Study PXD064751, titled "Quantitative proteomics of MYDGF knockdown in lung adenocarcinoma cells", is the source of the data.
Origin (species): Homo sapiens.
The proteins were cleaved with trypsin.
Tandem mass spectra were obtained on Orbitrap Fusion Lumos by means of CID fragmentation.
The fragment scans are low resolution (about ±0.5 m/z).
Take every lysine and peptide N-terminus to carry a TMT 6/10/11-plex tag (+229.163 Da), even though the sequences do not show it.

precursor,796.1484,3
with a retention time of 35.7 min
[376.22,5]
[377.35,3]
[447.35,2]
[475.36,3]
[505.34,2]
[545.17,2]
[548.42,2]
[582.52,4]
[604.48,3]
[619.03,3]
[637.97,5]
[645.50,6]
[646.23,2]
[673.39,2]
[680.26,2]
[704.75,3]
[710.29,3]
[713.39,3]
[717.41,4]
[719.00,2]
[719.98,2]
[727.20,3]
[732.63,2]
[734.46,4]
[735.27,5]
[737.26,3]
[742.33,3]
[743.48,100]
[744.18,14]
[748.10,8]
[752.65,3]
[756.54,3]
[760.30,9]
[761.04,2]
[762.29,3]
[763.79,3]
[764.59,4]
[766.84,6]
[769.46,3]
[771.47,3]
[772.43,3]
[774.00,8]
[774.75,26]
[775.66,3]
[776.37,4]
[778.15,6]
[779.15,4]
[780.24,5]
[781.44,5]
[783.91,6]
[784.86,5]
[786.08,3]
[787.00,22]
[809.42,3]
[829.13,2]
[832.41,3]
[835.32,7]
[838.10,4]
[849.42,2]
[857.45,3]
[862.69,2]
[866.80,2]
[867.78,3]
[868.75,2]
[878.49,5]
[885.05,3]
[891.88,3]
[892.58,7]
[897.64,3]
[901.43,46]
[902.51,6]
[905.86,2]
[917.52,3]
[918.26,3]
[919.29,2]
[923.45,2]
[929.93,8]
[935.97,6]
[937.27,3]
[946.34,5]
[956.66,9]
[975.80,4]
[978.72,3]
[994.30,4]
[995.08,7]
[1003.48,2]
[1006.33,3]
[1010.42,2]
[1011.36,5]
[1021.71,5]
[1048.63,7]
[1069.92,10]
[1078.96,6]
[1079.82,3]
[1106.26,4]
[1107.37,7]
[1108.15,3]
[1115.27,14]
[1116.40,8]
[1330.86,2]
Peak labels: [(743.48, "y9(2+)"), (901.43, "b6"), (956.66, "b13(2+)"), (902.51, "b6 iso1"), (376.22, "y1"), (717.41, "y4"), (917.52, "y6"), (475.36, "y2"), (604.48, "y3"), (673.39, "b4")]
ID: DVTQLDPNKSLLEVK - 99%
Modifications: only the fixed ones
Chemical formula: C98[13C]12H187N22[15N]3O32
Calculated monoisotopic mass: 2385.4088 Da
Mass error: +6.1 ppm
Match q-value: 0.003
From protein: FAS-associated factor 1 (FAF1, Q9UNN5)
Position in protein: 623-637
Taxon: Homo sapiens